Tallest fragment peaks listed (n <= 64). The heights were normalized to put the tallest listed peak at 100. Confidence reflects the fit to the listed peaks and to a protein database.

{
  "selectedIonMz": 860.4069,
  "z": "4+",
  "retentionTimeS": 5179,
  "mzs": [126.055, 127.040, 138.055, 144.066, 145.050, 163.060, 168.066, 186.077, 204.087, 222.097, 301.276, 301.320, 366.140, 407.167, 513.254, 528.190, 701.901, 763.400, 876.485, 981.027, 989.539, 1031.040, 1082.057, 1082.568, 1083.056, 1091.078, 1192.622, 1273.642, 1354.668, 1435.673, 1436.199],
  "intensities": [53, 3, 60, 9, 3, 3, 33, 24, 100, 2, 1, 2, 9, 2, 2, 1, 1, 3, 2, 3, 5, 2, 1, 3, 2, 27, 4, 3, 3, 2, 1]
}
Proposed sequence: NSFN[Glycan:HexNAc4Hex4]ISNLLVLHLSHNR (90%)
Formula: C143H232N32O65 | Explained intensity: 78% | From protein: Prolargin (PRELP, P51888) | Position in protein: 286-302 | Species: Homo sapiens | Order not shown by the fragments: N1-I5, S6-V10, H12-L13, S14-R17
Peak assignments: 138.055 is oxonium HexNAc fragment; 144.066 is oxonium HexNAc fragment; 168.066 is oxonium HexNAc-2H2O; 186.077 is oxonium HexNAc-H2O; 204.087 is oxonium HexNAc; 366.140 is oxonium HexHexNAc; 513.254 is y4; 528.190 is oxonium Hex2HexNAc; 701.901 is y12^2; 763.400 is y6; 876.485 is y7; 989.539 is Y0^2; 1091.078 is Y1^2; 1192.622 is Y2^2; 1273.642 is Y3^2; 1354.668 is Y4^2; 1435.673 is Y5^2

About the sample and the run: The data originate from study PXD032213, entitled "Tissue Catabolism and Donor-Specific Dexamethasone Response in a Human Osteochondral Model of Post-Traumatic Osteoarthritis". The sample is from Homo sapiens. The sample: material: articular cartilage; clinical group: normal (Collins grade 0-1); treatment: no treatment; time: 21 days culture; medium: low-glucose phenol red-free DMEM. Proteolysis was carried out with trypsin. Mass spectrometer Q Exactive HF-X, fragmentation HCD.